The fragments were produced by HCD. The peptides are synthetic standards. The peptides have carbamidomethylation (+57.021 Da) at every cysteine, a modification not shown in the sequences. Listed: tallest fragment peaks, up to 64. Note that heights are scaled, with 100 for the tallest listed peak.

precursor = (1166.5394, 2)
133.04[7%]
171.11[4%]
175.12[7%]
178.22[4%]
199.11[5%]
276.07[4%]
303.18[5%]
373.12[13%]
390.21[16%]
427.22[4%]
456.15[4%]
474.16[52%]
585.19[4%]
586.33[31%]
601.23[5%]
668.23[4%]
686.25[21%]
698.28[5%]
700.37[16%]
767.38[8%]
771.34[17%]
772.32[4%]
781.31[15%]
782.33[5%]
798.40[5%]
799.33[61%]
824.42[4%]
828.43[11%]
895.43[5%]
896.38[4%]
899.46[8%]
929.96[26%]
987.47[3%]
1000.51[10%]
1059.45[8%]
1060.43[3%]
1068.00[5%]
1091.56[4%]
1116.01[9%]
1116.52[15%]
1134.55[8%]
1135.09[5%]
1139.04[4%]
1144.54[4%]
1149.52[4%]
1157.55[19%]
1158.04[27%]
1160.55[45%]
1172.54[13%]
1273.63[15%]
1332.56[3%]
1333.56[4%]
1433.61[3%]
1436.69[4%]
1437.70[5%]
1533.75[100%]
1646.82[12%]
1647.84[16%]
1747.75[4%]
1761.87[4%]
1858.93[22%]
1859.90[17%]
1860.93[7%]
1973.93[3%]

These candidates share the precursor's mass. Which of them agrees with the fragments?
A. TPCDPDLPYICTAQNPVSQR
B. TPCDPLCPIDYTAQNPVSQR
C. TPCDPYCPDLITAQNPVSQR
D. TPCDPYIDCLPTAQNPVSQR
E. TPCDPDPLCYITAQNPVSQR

(A)

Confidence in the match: 0.99
Identified fragments:
imm. C(cam): 133.04
a2: 171.11
y1: 175.12
b2: 199.11
internal CD: 276.07
y2: 303.18
internal PCD: 373.12
y3: 390.21
b4-H2O: 456.15
b4: 474.16
internal PCDPD: 585.19
y5: 586.33
b6-H2O: 668.23
b6: 686.25
internal PCDPDL: 698.28
y6: 700.37
y13++: 767.38
a7: 771.34
b7-H2O: 781.31
b7: 799.33
y7: 828.43
b8: 896.38
y8: 899.46
y16++: 929.96
y17++: 987.47
y9: 1000.51
b9: 1059.45
y19++: 1116.01
y19++ iso1: 1116.52
prec-H2O++: 1157.55
prec-NH3++: 1158.04
y10: 1160.55
b10: 1172.54
y11: 1273.63
b11: 1332.56
b11 iso1: 1333.56
b12: 1433.61
y12: 1436.69
y12 iso1: 1437.70
y13: 1533.75
y14: 1646.82
y15: 1761.87
y16: 1858.93
y17: 1973.93